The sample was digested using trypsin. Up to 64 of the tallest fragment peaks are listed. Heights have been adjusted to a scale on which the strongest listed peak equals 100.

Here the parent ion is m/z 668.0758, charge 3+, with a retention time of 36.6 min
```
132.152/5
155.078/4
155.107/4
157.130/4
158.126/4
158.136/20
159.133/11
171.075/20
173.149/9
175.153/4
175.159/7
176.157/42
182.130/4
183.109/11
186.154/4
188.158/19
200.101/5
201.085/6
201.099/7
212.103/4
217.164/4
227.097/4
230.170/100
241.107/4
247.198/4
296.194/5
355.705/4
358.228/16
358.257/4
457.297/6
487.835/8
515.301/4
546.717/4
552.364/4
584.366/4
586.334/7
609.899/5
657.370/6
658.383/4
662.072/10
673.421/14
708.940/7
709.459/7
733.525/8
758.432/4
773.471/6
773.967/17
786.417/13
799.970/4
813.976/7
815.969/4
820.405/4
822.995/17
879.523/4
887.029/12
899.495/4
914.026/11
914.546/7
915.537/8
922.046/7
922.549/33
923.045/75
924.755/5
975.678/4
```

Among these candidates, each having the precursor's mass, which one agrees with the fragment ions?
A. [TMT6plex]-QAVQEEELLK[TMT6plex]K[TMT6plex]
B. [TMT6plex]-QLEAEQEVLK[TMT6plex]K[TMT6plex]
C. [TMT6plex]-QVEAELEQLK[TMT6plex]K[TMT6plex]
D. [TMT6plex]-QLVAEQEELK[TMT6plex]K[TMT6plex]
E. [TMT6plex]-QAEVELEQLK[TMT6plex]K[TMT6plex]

[TMT6plex]-QVEAELEQLK[TMT6plex]K[TMT6plex], choice C.

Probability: 99%
Fragment annotation: 230.170 tag ion | 358.228 b1 | 457.297 b2 | 487.835 y4 2+ | 552.364 y5 2+ | 586.334 b3 | 657.370 b4 | 662.072 prec-H2O 3+ | 673.421 y7 2+ | 708.940 y8 2+ | 733.525 y2 | 773.471 y9 2+ | 786.417 b5 | 813.976 b10 2+ | 822.995 y10 2+ | 899.495 b6